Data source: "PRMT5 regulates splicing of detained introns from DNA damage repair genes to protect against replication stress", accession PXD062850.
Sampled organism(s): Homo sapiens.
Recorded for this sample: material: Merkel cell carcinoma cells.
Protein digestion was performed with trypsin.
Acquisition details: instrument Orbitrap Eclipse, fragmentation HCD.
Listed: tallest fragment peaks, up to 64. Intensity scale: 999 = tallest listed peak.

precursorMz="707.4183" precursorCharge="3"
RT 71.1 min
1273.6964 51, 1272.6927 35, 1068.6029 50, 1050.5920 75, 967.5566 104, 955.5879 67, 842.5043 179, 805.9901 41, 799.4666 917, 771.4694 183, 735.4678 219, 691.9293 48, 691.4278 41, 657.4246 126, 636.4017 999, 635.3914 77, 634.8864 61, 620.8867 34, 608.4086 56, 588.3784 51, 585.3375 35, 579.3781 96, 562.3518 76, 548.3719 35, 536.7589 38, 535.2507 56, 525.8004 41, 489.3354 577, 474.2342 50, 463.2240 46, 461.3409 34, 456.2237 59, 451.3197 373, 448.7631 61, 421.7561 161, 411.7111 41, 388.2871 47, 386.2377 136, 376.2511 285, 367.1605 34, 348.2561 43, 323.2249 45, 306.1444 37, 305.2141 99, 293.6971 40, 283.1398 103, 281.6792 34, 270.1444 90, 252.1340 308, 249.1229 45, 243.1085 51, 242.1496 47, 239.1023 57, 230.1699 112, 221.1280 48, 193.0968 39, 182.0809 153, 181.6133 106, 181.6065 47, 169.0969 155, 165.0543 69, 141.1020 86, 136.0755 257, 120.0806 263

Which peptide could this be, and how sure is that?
{"[+304.2071]-ALFYPATFGIVGQK[+304.2071]": 0.99}

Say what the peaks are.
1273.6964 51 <b9 M+1>, 1272.6927 35 <b9>, 1068.6029 50 <b7>, 1050.5920 75 <b7-H2O>, 967.5566 104 <b6>, 955.5879 67 <none>, 842.5043 179 <none>, 805.9901 41 <none>, 799.4666 917 <b4>, 771.4694 183 <a4>, 735.4678 219 <y4>, 691.9293 48 <none>, 691.4278 41 <none>, 657.4246 126 <none>, 636.4017 999 <b3>, 635.3914 77 <none>, 634.8864 61 <none>, 620.8867 34 <none>, 608.4086 56 <a3>, 588.3784 51 <none>, 585.3375 35 <none>, 579.3781 96 <y2>, 562.3518 76 <y2-NH3>, 548.3719 35 <none>, 536.7589 38 <none>, 535.2507 56 <none>, 525.8004 41 <none>, 489.3354 577 <b2>, 474.2342 50 <internal PATFG>, 463.2240 46 <none>, 461.3409 34 <a2>, 456.2237 59 <none>, 451.3197 373 <y1>, 448.7631 61 <none>, 421.7561 161 <none>, 411.7111 41 <none>, 388.2871 47 <none>, 386.2377 136 <none>, 376.2511 285 <b1>, 367.1605 34 <none>, 348.2561 43 <a1>, 323.2249 45 <none>, 306.1444 37 <internal TFG>, 305.2141 99 <tag ion>, 293.6971 40 <none>, 283.1398 103 <none>, 281.6792 34 <y2-NH3 2+>, 270.1444 90 <internal PAT>, 252.1340 308 <internal PAT-H2O>, 249.1229 45 <internal TF>, 243.1085 51 <none>, 242.1496 47 <none>, 239.1023 57 <none>, 230.1699 112 <none>, 221.1280 48 <internal TF-CO>, 193.0968 39 <none>, 182.0809 153 <none>, 181.6133 106 <none>, 181.6065 47 <none>, 169.0969 155 <internal PA>, 165.0543 69 <none>, 141.1020 86 <internal PA-CO>, 136.0755 257 <Y immonium>, 120.0806 263 <F immonium>

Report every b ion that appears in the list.
b1, b2, b3, b4, b6, b7 and b9.